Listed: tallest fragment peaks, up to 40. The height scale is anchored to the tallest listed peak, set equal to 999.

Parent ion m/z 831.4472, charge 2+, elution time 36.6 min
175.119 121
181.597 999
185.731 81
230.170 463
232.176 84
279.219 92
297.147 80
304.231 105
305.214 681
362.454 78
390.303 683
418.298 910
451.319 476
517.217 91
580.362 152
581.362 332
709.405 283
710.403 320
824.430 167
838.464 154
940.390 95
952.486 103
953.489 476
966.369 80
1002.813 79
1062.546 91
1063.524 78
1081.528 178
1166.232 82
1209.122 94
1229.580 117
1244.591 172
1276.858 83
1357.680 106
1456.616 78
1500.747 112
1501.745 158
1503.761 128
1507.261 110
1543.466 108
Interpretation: [TMTpro]-IYEQDEEK[TMTpro] [99%]
Modifications: a TMTpro tag on the N-terminus and a TMTpro tag on K8 | Calculated mass: 1660.8805 Da | Precursor mass error: -0.4 ppm | Backbone bonds with an ion: 7 of 7 | Protein: Glyoxalase domain-containing protein 4 (Glod4, Q9CPV4) | Position in protein: 163-170 | Protein's organism: Mus musculus | Order not fixed by the main ion series: none
Ion assignments: 418.30 [b1], 390.30 [a1], 305.21 [tag ion], 953.49 [b5], 451.32 [y1], 581.36 [b2], 710.40 [b3], 709.41 [y3], 1081.53 [y6], 1244.59 [y7], 824.43 [y4], 838.46 [b4], 580.36 [y2], 952.49 [y5], 1063.52 [y6-H2O]

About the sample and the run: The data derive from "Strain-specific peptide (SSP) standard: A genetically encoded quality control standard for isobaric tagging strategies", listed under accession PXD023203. Sample origin: Mus musculus. Sample conditions: material: liver; mixed channels: liver from 8 mouse strains (129S1/SvImJ, A/J, C57BL/6J, CAST/EiJ, NOD/ShiLtJ, NZO/HlLtJ, PWK/PhJ, WSB/EiJ). Peptides were produced with trypsin as the protease. Which instrument and fragmentation? Orbitrap Eclipse and HCD.